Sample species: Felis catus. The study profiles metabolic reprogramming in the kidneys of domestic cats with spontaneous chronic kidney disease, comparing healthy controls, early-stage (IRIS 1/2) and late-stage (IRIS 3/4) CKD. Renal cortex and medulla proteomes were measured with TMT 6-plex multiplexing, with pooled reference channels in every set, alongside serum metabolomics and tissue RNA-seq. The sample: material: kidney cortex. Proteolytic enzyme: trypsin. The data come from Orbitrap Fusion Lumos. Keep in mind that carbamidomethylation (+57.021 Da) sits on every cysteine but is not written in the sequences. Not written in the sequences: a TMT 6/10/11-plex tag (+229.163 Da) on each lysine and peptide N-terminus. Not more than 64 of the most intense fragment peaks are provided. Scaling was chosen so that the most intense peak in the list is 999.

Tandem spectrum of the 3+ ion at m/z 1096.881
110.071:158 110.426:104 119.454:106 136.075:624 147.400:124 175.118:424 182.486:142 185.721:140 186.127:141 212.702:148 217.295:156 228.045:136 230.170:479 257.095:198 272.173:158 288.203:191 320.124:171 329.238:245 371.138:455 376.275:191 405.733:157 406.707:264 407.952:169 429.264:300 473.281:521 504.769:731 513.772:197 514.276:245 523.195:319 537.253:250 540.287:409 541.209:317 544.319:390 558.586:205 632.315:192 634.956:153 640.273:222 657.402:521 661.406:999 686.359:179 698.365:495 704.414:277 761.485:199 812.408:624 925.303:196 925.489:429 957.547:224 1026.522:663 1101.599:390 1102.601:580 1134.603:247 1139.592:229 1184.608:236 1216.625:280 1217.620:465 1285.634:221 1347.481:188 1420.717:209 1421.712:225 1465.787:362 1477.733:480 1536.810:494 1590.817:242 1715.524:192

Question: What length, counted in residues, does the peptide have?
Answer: Residues: 31.

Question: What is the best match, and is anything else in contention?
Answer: AQGPDGGLTASTYSYLGGFDGSSNVLAGQLR, near certain, 99%

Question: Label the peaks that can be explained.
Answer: 136.075 is imm(Y), 175.118 is y1, 230.170 is tag ion, 288.203 is y2, 320.124 is internal GFD, 429.264 is b2, 473.281 is y4, 514.276 is y10-NH3^2, 544.319 is y5, 657.402 is y6, 698.365 is b5, 812.408 is b7, 925.489 is b8, 957.547 is y9, 1101.599 is y11, 1184.608 is b11, 1216.625 is y12, 1420.717 is y14, 1421.712 is y14 isotope, 1477.733 is y15, 1590.817 is y16

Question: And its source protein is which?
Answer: Nicotinate phosphoribosyltransferase (NAPRT, A0ABI7VUL0), residues 173 to 203.

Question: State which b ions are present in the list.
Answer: b2, b5, b7, b8 and b11.

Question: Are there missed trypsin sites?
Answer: No site was missed.

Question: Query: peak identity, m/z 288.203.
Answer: The annotation at m/z 288.203 is y2, which stands for the last 2 residues (LR), charge 1+.